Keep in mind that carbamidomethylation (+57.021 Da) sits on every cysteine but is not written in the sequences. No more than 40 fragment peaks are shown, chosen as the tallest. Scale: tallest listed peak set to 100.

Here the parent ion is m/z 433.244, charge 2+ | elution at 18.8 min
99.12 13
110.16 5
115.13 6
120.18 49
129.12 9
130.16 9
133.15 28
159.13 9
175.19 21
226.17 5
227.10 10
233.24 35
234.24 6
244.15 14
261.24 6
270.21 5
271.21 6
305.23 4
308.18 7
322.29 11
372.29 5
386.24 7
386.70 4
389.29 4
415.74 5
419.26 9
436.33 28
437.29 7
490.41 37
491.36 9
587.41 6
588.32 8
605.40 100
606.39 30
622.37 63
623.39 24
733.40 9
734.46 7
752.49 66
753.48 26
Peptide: IFDTTLR
Match probability: 90%
Molecular formula: C39H64N10O12
Explained intensity: 58%
Bonds covered: 5 of 6
Order not fixed by the main ion series: T5-L6
Fragment annotation:
F immonium 120.18
y1+ 175.19
a2+ 233.24
b2+ 261.24
y2-H2O+ 270.21
y2-NH3+ 271.21
y3-NH3+ 372.29
y3+ 389.29
y4+ 490.41
y4+ iso1 491.36
y5-H2O+ 587.41
y5-NH3+ 588.32
y5+ 605.40
y5+ iso1 606.39
y6+ 752.49
y6+ iso1 753.48

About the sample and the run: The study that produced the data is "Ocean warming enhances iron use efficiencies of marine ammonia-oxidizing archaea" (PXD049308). Derived from Nitrosopumilus maritimus SCM1. Recorded for this sample: strain: SCM1; material: whole cells; medium: trace metal clean medium with 1 mM ammonia. The sample was digested using trypsin. These spectra were measured on Orbitrap Fusion. Fragment masses are of low resolution, good to about 0.5 m/z.